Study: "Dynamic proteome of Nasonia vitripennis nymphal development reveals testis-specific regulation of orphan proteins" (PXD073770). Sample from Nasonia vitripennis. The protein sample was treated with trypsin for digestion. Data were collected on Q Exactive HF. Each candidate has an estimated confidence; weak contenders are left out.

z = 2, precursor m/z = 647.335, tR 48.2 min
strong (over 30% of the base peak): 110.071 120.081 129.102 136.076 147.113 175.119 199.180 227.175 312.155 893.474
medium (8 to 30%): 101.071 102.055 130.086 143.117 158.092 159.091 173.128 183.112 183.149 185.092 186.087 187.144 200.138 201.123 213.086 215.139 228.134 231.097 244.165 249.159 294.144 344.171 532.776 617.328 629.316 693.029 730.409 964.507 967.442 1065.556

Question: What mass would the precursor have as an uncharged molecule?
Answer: The value is 1292.655 Da, the product of (m/z − 1.00728) and 2.

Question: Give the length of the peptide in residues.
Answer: Its length is 11 residues.

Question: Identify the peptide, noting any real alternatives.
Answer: ETVAYIDQNLK
Posterior probability: 90%

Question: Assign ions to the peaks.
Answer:
mz,ion
147.113,y1
617.328,y5
730.409,y6
893.474,y7
964.507,y8
231.097,b2
129.102,y1-H2O
130.086,y1-NH3
213.086,b2-H2O
312.155,b3-H2O
102.055,a1
101.071,immonium Q
136.076,immonium Y